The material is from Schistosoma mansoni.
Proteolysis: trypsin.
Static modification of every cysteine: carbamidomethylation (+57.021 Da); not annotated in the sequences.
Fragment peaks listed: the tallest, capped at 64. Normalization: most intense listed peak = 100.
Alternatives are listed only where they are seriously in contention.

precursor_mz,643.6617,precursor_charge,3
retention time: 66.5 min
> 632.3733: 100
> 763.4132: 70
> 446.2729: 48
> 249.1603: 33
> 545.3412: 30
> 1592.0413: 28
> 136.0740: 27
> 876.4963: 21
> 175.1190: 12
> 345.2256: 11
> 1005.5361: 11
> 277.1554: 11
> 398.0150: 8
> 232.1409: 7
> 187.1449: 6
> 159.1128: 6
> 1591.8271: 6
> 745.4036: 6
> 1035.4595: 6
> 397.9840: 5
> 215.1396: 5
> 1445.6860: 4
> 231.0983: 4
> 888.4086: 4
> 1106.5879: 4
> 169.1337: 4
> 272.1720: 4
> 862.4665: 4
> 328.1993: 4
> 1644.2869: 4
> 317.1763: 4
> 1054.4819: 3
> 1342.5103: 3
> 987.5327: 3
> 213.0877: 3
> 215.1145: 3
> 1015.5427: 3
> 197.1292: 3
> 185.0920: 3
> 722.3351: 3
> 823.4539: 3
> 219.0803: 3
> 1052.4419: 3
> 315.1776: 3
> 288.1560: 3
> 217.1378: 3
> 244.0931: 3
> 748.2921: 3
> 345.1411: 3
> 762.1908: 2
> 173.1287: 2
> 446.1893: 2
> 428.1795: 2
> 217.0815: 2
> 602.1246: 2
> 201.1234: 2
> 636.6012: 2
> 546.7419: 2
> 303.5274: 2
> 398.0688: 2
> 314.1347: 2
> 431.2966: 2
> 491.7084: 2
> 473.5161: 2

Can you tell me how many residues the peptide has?
17 amino acid residues.

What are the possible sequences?
YITDQTTTELMSVTLGR (99%)

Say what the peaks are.
y6	632.37
y7	763.41
y4	446.27
a2	249.16
y5	545.34
immonium Y	136.07
y8	876.50
y1	175.12
y3	345.23
y9	1005.54
b2	277.16
y2	232.14
int. IT-28	187.14
y7-18	745.40
b9-18	1035.46
int. IT	215.14
int. TE	231.10
y10	1106.59
y3-17	328.20
y9-18	987.53
int. TE-18	213.09
y2-17	215.11
int. IT-18	197.13
b6	722.34
int. MS	219.08
int. SVT	288.16
int. DQ	244.09
int. TDQ	345.14
int. VT-28	173.13
int. TDQT	446.19
int. TD	217.08
int. VT	201.12

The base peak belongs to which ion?
You are looking at y6 at m/z 632.3733, which corresponds to the last 6 residues (SVTLGR), charge 1+.

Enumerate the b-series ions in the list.
b2 and b6.

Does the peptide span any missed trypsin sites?
None were missed.